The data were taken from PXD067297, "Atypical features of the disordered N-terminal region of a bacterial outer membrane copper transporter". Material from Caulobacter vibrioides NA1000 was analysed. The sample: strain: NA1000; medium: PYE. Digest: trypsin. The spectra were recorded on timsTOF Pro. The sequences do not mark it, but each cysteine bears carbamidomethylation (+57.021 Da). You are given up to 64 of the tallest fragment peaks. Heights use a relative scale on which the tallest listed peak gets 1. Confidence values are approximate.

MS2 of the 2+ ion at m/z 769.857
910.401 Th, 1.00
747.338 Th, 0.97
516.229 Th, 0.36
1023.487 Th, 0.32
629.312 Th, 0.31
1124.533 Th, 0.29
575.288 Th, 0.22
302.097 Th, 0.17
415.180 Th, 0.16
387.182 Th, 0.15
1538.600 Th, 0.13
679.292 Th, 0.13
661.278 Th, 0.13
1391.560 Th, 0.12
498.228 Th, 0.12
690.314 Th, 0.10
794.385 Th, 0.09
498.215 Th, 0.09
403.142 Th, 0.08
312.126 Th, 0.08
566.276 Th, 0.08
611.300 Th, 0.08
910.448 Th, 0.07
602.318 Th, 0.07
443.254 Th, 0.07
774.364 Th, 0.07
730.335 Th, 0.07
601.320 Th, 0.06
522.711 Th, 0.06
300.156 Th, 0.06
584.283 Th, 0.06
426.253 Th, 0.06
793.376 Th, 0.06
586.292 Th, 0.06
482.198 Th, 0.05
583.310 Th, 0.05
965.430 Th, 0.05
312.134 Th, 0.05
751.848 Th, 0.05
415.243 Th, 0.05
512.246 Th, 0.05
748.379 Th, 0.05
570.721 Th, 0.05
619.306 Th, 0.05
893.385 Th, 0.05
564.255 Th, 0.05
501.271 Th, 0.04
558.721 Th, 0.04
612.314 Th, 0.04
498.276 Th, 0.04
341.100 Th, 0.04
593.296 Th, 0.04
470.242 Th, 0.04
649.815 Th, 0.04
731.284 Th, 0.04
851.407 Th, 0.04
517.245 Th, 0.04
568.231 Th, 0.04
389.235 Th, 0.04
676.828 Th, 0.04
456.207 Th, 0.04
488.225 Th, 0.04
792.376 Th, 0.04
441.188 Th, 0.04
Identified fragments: b3 at 302.097; b4 at 415.180; b5-H2O at 498.215; y9^2 at 512.246; b5 at 516.229; y5 at 575.288; a6 at 601.320; b6-H2O at 611.300; y11^2 at 619.306; b6 at 629.312; y12^2 at 676.828; y6 at 690.314; y7 at 747.338; b7-H2O at 774.364; b7 at 792.376; y8-NH3 at 893.385; y8 at 910.401; y9 at 1023.487; y10 at 1124.533
Possible peptides:
- GEDITLYGDGNQTR (almost certain)
Formula: C63H99N19O26; Monoisotopic mass: 1537.7009 Da; Backbone bonds with an ion: 8 of 13; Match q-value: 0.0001; Species: Caulobacter vibrioides; Observed mass: 1537.699 Da